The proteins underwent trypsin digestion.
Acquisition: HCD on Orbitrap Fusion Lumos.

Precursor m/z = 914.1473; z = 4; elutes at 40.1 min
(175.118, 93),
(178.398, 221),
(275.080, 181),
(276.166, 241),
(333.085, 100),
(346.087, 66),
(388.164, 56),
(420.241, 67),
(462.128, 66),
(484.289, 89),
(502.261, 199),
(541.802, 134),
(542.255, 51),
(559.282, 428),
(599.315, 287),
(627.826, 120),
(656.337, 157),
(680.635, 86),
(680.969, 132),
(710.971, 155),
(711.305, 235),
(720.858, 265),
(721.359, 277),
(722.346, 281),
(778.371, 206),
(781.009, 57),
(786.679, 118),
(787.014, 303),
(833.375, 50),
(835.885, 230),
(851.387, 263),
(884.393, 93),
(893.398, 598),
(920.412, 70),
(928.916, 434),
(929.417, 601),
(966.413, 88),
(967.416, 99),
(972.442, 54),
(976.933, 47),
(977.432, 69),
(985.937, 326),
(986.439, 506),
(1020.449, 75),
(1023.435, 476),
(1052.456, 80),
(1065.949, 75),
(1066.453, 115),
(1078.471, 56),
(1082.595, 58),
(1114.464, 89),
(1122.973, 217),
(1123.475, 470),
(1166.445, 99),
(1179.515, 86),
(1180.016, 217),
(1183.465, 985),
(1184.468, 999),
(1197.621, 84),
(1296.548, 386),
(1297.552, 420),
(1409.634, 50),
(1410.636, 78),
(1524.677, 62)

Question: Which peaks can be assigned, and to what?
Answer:
175.118 y1 +R
276.166 y2 +T
502.261 y4 +PE
559.282 y5 +G
722.346 y6 +Y
851.387 y7 +E
966.413 y8 +D
1023.435 y9 +G
1183.465 y10 +C(+57.02)
1296.548 y11 +I
1409.634 y12 +L
420.241 b1 +(+304.21)-D
484.289 b3^2+ +K(+304.21)D
1082.595 b4 +D
541.802 b4^2+
1197.621 b5 +D
599.315 b5^2+
627.826 b6^2+ +G
656.337 b7^2+ +G
720.858 b8^2+ +E
778.371 b9^2+ +D
835.885 b10^2+ +D
893.398 b11^2+ +D
928.916 b12^2+ +A
985.937 b13^2+ +N
1065.949 b14^2+ +C(+57.02)
1122.973 b15^2+ +N
1179.515 b16^2+ +L
542.255 y5-NH3
833.375 y7-H2O
1166.445 y10-NH3
884.393 b11-H2O^2+
976.933 b13-H2O^2+
977.432 b13-NH3^2+
1114.464 b15-NH3^2+
275.080 internal-NC(+57.02)
333.085 internal-C(+57.02)GD
346.087 internal-DDD
388.164 internal-C(+57.02)NL
462.128 internal-C(+57.02)GDE
721.359 b8^2+ isotope
929.417 b12^2+ isotope
967.416 y8 isotope
986.439 b13^2+ isotope
1066.453 b14^2+ isotope
1123.475 b15^2+ isotope
1180.016 b16^2+ isotope
1184.468 y10 isotope
1297.552 y11 isotope
1410.636 y12 isotope

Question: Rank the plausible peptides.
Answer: (+304.21)-DK(+304.21)DDDGGEDDDANC(+57.02)NLIC(+57.02)GDEYGPETR
Reliability: 0.99

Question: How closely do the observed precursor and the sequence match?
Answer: The calculated m/z comes out at 914.1488, for an error of -1.7 ppm.

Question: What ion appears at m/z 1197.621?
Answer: Ion: b5. m/z: 1197.621. Corresponds to the first 5 residues (DKDDD), charge 1+.

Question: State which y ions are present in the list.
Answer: y1, y2, y4, y5, y6, y7, y8, y9, y10, y11 and y12.

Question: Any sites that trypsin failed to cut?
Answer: 1, after K2.